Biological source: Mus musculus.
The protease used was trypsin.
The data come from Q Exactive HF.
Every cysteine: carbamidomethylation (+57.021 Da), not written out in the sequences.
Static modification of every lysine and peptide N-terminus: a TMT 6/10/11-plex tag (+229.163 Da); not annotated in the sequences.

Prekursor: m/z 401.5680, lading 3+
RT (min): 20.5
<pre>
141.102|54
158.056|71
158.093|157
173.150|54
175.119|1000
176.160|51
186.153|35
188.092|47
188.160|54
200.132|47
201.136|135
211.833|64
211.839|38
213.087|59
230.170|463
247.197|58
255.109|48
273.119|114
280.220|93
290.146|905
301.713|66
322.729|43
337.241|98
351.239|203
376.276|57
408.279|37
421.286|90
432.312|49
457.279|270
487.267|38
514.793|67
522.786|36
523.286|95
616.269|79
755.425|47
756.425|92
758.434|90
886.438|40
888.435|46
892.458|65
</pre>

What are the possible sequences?
* KGGPDDR | 99%

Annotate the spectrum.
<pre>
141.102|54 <?>
158.056|71 <?>
158.093|157 <y1-NH3>
173.150|54 <?>
175.119|1000 <y1>
176.160|51 <?>
186.153|35 <?>
188.092|47 <?>
188.160|54 <?>
200.132|47 <?>
201.136|135 <?>
211.833|64 <?>
211.839|38 <?>
213.087|59 <internal PD>
230.170|463 <tag ion>
247.197|58 <?>
255.109|48 <?>
273.119|114 <y2-NH3>
280.220|93 <?>
290.146|905 <y2>
301.713|66 <?>
322.729|43 <b2 2+>
337.241|98 <?>
351.239|203 <b3 2+>
376.276|57 <?>
408.279|37 <?>
421.286|90 <?>
432.312|49 <?>
457.279|270 <b5 2+>
487.267|38 <?>
514.793|67 <b6 2+>
522.786|36 <?>
523.286|95 <?>
616.269|79 <y6>
755.425|47 <?>
756.425|92 <?>
758.434|90 <?>
886.438|40 <?>
888.435|46 <?>
892.458|65 <?>
</pre>

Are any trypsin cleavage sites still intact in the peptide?
1 in total, after K1.

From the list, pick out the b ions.
b2, b3, b5 and b6.